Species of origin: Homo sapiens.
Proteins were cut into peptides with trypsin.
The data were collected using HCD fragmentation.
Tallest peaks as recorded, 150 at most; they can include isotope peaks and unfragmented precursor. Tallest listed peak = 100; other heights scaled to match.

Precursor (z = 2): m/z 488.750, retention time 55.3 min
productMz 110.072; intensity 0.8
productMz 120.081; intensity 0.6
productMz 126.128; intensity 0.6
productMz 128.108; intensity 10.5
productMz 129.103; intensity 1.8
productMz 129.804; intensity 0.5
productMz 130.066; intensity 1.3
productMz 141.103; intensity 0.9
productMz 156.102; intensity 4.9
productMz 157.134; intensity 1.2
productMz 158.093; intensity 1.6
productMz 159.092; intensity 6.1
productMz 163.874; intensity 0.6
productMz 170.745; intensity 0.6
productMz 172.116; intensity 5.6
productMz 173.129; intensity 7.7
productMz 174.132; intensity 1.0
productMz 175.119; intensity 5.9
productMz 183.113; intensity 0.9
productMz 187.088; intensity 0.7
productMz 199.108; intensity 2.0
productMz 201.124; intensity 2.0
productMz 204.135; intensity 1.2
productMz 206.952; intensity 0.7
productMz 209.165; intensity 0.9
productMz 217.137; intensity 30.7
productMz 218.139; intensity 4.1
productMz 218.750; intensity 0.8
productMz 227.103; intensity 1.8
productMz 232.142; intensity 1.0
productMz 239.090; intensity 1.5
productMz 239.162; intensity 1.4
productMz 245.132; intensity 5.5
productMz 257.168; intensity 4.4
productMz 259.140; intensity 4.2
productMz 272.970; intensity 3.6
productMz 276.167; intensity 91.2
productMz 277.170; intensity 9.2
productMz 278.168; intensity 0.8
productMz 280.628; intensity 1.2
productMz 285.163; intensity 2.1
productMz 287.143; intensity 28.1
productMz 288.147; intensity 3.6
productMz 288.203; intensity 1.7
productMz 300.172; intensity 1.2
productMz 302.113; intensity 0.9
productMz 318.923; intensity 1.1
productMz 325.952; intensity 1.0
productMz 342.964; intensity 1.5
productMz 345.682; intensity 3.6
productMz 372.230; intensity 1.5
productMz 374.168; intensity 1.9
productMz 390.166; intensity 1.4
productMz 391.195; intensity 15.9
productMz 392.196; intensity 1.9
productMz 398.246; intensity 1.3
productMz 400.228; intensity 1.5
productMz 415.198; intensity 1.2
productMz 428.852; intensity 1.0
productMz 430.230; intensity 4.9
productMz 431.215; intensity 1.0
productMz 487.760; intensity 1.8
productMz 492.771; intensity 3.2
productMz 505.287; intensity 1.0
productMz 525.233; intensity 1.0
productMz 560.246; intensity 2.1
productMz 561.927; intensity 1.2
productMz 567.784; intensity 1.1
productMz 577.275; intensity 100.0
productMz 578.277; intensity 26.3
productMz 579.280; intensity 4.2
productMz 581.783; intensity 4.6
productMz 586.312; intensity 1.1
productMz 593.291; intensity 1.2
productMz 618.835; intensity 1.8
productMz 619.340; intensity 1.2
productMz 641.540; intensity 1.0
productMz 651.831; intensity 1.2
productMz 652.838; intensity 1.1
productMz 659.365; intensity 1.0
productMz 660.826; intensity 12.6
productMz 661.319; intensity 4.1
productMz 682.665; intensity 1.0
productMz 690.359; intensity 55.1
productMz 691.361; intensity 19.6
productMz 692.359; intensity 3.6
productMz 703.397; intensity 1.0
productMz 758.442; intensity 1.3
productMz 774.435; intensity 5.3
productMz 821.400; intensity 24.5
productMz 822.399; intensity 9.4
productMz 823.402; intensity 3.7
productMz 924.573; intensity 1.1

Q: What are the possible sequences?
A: (ac)-LMIWDTR
Posterior probability: 0.99

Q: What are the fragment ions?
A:
175.119 → y(1)
276.167 → y(2)
391.195 → y(3)
577.275 → y(4)
690.359 → y(5)
345.682 → y(5)(2+)
821.400 → y(6)
156.102 → b(1)
287.143 → b(2)
400.228 → b(3)
586.312 → b(4)
158.093 → y(1)-17
259.140 → y(2)-17
374.168 → y(3)-17
560.246 → y(4)-17
280.628 → y(4)-17(2+)
128.108 → a(1)
372.230 → a(3)
217.137 → int MI-28
245.132 → int MI
300.172 → int IW
302.113 → int WD
415.198 → int IWD
431.215 → int MIW
159.092 → immonium W
218.139 → int MI-28 iso1
277.170 → y(2) iso1
288.147 → b(2) iso1
392.196 → y(3) iso1
578.277 → y(4) iso1
579.280 → y(4) iso2
691.361 → y(5) iso1
692.359 → y(5) iso2
822.399 → y(6) iso1
823.402 → y(6) iso2

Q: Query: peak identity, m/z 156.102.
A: m/z: 156.102 | Ion: b(1) | Description: the first residue (L), charge 1+

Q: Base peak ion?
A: The ion at m/z 577.275 is y(4), corresponding to the last 4 residues (WDTR), charge 1+.

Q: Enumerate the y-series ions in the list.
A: y1, y2, y3, y4, y5 and y6.